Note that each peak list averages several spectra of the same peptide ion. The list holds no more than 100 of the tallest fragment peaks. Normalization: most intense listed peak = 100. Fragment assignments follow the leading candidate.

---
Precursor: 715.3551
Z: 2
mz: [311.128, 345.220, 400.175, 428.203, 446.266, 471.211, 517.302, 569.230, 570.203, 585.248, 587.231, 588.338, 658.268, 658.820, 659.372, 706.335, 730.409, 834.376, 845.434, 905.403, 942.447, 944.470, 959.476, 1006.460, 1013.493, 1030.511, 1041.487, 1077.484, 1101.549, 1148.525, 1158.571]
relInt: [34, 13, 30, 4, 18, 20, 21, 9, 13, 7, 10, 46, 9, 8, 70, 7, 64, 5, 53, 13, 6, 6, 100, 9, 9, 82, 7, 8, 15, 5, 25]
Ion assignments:
y3+: 345.220
y4+: 446.266
y5+: 517.302
y6+: 588.338
y7+: 659.372
y8+: 730.409
y9+: 845.434
y10+: 959.476
y11+: 1030.511
y12+: 1101.549
y13+: 1158.571
y15++: 658.820
b5+: 400.175
b6+: 471.211
b7+: 585.248
y10-NH3+: 942.447
y11-NH3+: 1013.493
b4-H2O+: 311.128
parent-H2O++: 706.335
Suggested sequence: (+42.01)-AASGAANDAAAATGLR (confidence 99%)
Theoretical neutral mass: 1428.6957 Da; Intensity explained: 87%; Bond coverage: 12 of 15; Residues whose order the peaks leave open: A2-S3, G14-R16

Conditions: Source species: Zea mays. Spectra were acquired by CID fragmentation.